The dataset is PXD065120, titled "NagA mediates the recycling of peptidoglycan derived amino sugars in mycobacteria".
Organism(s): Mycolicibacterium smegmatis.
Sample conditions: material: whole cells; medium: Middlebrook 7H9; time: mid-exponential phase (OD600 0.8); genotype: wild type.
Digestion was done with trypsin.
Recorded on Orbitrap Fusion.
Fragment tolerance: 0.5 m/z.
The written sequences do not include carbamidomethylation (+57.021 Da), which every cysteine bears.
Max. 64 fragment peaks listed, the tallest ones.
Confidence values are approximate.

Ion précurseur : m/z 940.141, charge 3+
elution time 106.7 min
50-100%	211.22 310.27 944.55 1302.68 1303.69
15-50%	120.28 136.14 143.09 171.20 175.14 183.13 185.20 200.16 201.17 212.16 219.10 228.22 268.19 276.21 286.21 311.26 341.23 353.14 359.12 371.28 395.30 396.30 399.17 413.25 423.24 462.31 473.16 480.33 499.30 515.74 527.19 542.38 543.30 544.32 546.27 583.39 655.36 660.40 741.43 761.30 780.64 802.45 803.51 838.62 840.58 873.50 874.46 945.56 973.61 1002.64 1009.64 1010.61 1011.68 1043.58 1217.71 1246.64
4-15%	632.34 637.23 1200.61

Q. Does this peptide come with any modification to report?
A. No reportable modification.

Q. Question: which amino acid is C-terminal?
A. R, that is, arginine.

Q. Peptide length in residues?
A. 27 residues long.

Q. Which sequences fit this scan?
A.
  STPLVLGIGDGEMFVGSDVAAFIEHTR 99%

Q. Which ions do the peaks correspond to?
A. 175.14: y1 | 276.21: y2 | 413.25: y3 | 542.38: y4 | 655.36: y5 | 802.45: y6 | 873.50: y7 | 944.55: y8 | 1043.58: y9 | 1302.68: y12 | 840.58: y15++ | 286.21: b3 | 399.17: b4 | 838.62: b9 | 1010.61: b11 | 973.61: b20++ | 395.30: y3-H2O | 171.20: b2-H2O | 268.19: b3-H2O | 480.33: b5-H2O | 371.28: a4 | 583.39: a6 | 543.30: y4 isotope | 803.51: y6 isotope | 945.56: y8 isotope | 1011.68: b11 isotope | 1303.69: y12 isotope

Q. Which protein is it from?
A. Glutamine--fructose-6-phosphate aminotransferase [isomerizing] (glmS, O68956), residues 187 to 213.

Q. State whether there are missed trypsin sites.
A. There are none.

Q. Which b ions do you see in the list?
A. b3, b4, b9, b11 and b20.